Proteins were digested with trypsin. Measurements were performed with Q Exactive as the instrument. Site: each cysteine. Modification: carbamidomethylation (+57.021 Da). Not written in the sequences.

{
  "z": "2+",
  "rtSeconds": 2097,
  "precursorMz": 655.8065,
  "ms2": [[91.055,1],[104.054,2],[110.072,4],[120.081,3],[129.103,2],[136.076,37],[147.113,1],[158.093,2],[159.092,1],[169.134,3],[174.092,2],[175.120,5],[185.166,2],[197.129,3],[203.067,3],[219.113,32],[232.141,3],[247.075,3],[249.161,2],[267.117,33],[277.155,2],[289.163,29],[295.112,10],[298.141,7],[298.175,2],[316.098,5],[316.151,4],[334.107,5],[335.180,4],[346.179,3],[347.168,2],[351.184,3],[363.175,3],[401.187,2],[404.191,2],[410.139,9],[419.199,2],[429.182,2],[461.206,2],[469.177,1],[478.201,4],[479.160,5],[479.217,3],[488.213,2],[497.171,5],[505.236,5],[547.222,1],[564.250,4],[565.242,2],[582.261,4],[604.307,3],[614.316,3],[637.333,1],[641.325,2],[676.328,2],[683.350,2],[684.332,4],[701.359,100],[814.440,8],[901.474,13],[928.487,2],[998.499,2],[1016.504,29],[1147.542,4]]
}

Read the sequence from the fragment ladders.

Precursor at m/z 655.8065 and 2+, hence neutral mass 1309.598 Da.

The y-ion series, read from the C-terminus, with a start of 19.018 (water plus a proton):
y1 175.120: +156.102 = R
y2 232.141: +57.021 = G
y3 289.163: +57.022 = G
y4 404.191: +115.028 = D
y5 505.236: +101.045 = T
y6 604.307: +99.071 = V
y7 701.359: +97.052 = P
y8 814.440: +113.081 = L/I
y9 901.474: +87.034 = S
y10 1016.504: +115.030 = D
y11 1147.542: +131.038 = M
Difference between MH+ and the last y ion: 163.06 = Y

b series, read from the N-terminus, beginning at a proton (1.007):
b2 295.112: +294.105 = a mass that would fit F + M(+15.99), or M + Y
b3 410.139: +115.027 = D
b4 497.171: +87.032 = S

Peptide match YMDSLPVTDGGR; calc. mass 1309.597 Da. The steps do not tell L from I, so the letters chosen there are not shown by the ladders.

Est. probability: 0.99
Labelled peaks: 175.120 y1+; 232.141 y2+; 289.163 y3+; 404.191 y4+; 505.236 y5+; 604.307 y6+; 701.359 y7+; 351.184 y7++; 814.440 y8+; 901.474 y9+; 1016.504 y10+; 1147.542 y11+; 295.112 b2+; 410.139 b3+; 497.171 b4+; 158.093 y1-NH3+; 488.213 y5-NH3+; 683.350 y7-H2O+; 684.332 y7-NH3+; 998.499 y10-H2O+; 479.160 b4-H2O+; 267.117 a2+; 469.177 a4+; 169.134 internal PV-CO; 197.129 internal PV; 203.067 internal DS; 247.075 internal MD; 298.141 internal DSL-H2O; 298.175 internal SLP; 316.098 internal MDS-H2O; 316.151 internal DSL; 334.107 internal MDS; 104.054 immonium M; 136.076 immonium Y